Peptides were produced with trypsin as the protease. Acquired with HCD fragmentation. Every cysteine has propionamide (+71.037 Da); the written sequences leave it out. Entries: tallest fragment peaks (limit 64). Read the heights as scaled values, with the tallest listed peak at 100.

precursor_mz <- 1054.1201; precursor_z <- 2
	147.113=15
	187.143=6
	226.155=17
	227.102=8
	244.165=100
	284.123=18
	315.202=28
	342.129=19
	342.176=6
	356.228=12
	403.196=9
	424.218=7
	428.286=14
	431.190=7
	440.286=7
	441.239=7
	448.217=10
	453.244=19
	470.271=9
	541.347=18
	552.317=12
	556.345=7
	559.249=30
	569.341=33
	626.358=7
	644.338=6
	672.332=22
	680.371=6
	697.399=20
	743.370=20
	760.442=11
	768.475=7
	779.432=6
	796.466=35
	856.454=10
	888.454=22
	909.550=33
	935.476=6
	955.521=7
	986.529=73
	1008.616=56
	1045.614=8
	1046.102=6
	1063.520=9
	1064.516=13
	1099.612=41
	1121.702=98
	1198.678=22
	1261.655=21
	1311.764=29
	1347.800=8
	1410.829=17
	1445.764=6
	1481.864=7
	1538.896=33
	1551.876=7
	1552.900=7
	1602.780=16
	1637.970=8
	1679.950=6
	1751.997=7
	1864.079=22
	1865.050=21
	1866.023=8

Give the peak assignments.
y2 (244.165), b12 (1121.702), y9 (986.529), b11 (1008.616), y10 (1099.612), b9 (796.466), b6 (569.341), y15 (1538.896), b10 (909.550), internal PEGFQ (559.249), y12 (1311.764), y3 (315.202), internal PEGFQL (672.332), y11 (1198.678), b19 (1864.079), b8 (697.399), b5-NH3 (453.244), a6 (541.347), internal PEG (284.123), y13 (1410.829), y2-H2O (226.155), y1 (147.113), y4 (428.286), b6-NH3 (552.317), b4 (356.228), b5 (470.271), y16 (1637.970), internal PE (227.102), b14 (1347.800), b7 (626.358), a9 (768.475), b16 (1551.876), y5 (556.345), y17 (1751.997), y14 (1481.864), internal PEGF (431.190), b8-NH3 (680.371), b9-NH3 (779.432), b17 (1679.950), internal GGLN (342.176)

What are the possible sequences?
KGGLNVGAVLVLPEGFQLAPK (99%)

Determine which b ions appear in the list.
b4, b5, b6, b7, b8, b9, b10, b11, b12, b14, b16, b17 and b19.

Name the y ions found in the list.
y1, y2, y3, y4, y5, y9, y10, y11, y12, y13, y14, y15, y16 and y17.

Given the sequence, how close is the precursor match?
The calculated m/z comes out at 1054.1173, for an error of +2.6 ppm.

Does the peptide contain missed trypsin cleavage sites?
Missed after K1; count 1.